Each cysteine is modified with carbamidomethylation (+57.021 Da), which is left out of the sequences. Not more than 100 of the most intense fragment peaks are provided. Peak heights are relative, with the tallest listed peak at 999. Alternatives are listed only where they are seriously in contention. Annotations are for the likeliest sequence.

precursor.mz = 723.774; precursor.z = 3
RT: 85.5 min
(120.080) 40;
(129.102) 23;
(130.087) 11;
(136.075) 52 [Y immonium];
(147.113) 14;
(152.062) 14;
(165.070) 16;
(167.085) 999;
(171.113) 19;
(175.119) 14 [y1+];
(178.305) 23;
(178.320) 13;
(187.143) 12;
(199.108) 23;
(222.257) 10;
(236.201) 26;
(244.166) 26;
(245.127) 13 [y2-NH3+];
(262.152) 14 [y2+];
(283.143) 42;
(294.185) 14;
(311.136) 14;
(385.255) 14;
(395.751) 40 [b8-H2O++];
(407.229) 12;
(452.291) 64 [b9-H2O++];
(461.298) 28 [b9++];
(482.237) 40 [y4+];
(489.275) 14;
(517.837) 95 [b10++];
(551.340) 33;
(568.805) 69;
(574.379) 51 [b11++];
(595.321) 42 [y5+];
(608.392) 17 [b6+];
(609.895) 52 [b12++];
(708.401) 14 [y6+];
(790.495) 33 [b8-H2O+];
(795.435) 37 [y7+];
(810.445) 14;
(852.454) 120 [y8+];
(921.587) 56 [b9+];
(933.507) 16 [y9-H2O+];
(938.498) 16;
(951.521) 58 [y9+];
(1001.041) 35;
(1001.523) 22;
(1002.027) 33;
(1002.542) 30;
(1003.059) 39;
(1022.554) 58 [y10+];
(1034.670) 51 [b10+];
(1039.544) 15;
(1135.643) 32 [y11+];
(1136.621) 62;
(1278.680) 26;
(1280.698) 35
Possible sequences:
1) RAPVLALSLLLAVGSLIGYSR [confident, 99%]
Molecular formula: C100H173N27O26
Calculated monoisotopic mass: 2168.3045 Da
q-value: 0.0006
Source protein: Sugar phosphate exchanger 3 (SLC37A3, Q8NCC5)
Residues whose order the peaks leave open: R1-A6, L7-L9, G18-Y19

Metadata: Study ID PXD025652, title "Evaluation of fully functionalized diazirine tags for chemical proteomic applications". This sample is of Homo sapiens origin. Protein cleavage by trypsin. MS instrument: Orbitrap Fusion Lumos | fragmentation: HCD.